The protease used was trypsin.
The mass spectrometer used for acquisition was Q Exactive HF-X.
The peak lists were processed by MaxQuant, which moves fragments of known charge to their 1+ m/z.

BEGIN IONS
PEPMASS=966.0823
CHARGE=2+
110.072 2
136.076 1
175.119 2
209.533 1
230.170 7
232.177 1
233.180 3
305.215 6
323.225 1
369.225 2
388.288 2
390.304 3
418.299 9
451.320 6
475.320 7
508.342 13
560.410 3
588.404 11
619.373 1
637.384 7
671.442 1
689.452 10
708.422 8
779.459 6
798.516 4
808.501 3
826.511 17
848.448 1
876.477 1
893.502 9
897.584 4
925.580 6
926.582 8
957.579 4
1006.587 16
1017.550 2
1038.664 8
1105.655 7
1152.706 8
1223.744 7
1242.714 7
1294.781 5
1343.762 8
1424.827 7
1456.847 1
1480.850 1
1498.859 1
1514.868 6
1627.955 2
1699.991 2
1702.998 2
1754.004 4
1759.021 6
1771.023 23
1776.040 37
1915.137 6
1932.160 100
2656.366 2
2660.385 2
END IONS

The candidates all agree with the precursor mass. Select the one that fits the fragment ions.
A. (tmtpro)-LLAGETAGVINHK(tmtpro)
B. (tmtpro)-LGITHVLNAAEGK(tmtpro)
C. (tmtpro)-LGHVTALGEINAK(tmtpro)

Select B ((tmtpro)-LGITHVLNAAEGK(tmtpro)). Matched ions (b and y): 4 for A, 22 for B and 5 for C.

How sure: 99%
Annotated peaks:
- b5, 826.511
- y7, 1006.587
- y2, 508.342
- b3, 588.404
- b4, 689.452
- y6, 893.502
- b1, 418.299
- y4, 708.422
- b7, 1038.664
- b8, 1152.706
- y10, 1343.762
- y8, 1105.655
- y9, 1242.714
- b2, 475.320
- b9, 1223.744
- y3, 637.384
- b6, 925.580
- y5, 779.459
- intact tag, 305.215
- y1, 451.320
- b10, 1294.781
- a6, 897.584
- a5, 798.516
- a1, 390.304
- a3, 560.410
- b5-H2O, 808.501
- H immonium, 110.072
- b12, 1480.850
- b4-H2O, 671.442
- y6-NH3, 876.477
- y3-H2O, 619.373
- y11, 1456.847